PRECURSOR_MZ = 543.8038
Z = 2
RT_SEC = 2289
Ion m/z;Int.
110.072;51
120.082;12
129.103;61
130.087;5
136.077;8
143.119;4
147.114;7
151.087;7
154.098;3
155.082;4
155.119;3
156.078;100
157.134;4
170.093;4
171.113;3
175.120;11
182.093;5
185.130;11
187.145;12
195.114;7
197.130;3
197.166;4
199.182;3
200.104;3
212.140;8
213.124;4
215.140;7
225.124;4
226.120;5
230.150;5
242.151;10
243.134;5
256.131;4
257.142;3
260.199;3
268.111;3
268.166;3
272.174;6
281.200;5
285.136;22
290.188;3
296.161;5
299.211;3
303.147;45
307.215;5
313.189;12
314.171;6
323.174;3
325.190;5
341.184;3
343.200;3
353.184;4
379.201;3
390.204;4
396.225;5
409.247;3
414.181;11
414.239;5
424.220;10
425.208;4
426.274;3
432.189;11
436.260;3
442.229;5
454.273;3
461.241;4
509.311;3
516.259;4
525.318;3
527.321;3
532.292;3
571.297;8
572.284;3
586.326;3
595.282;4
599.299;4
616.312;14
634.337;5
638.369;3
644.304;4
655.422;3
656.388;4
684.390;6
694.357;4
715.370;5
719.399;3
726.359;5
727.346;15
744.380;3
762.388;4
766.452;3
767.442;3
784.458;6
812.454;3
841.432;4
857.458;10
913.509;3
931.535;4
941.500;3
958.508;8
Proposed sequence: KTLQALEFH (99%)
Modified residues: none | Molecular formula: C50H79N13O14 | Theoretical neutral mass: 1085.5869 Da | Matched intensity: 60% | Source protein: Galectin-3-binding protein (LGALS3BP, Q08380) | Protein positions: 376-384 | Species: Homo sapiens | Order taken from the database: A5-L6
Peak identities:
y1 +H 156.078
y2 +F 303.147
y3 +E 432.189
y5 +AL 616.312
y6 +Q 744.380
y7 +L 857.458
y8 +T 958.508
b2 +KT 230.150
b6 655.422
b7 +E 784.458
b8 +F 931.535
y2-18 285.136
y3-18 414.181
y6-18 726.359
y6-17 727.346
b2-18 212.140
b2-17 213.124
b4-17 454.273
b7-18 766.452
b7-17 767.442
b8-18 913.509
AL-28 internal 157.134
AL internal 185.130
TL-28 internal 187.145
TL-18 internal 197.130
QA internal 200.104
TL internal 215.140
LE-18 internal 225.124
LQ internal 242.151
LE internal 243.134
ALE-18 internal 296.161
LQA internal 313.189
ALE internal 314.171
TLQ-18 internal 325.190
TLQ internal 343.200
LEF internal 390.204
TLQA internal 414.239
LQAL internal 426.274
QALE internal 442.229
ALEF internal 461.241
immonium H 110.072
immonium F 120.082

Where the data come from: Source species: Homo sapiens. For these spectra the fragmentation method was HCD.